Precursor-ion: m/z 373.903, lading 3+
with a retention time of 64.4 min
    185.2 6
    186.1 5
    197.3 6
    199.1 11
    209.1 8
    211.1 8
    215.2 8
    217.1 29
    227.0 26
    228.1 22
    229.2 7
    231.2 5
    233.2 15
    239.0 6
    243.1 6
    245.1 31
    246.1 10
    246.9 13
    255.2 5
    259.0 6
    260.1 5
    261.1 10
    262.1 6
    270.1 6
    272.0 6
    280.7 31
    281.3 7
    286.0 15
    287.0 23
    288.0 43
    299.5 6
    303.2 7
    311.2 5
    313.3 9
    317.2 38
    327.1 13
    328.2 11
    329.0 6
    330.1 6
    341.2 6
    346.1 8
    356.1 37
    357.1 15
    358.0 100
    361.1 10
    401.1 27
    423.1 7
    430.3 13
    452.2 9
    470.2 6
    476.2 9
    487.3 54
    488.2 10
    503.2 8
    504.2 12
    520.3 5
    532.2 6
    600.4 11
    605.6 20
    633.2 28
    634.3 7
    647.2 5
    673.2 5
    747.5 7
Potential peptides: {"FKPFLGIGLK": 0.99}
Molecular formula: C57H90N12O11; Calculated mass: 1118.6852 Da; Bond coverage: 5 of 9; Protein match: Importin subunit beta-1 (Kpnb1, P70168); Protein positions: 650-659; Species: Mus musculus; Neutral mass: 1118.687 Da; Specificity: one end was not made by the enzyme; Order taken from the database: F1-P3, G8-K10
Matched peaks: 243.1: y2-NH3 | 317.2: y3 | 430.3: y4 | 487.3: y5 or b9^2+ | 520.3: b4 | 600.4: y6 | 633.2: b5 | 634.3: b5 M+1 | 747.5: y7

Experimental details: The biological material was derived from Mus musculus. Experimental condition: material: oncogene-expressing (E1A, HRas G12V) mouse embryonic fibroblasts; genotype: Rnf144b knockdown (shRNA); medium: DMEM with 10% FBS. Proteins were digested with trypsin. Fragmentation was carried out by HCD, with Orbitrap Eclipse as the instrument. MS2 resolution: low (0.5 m/z tolerance).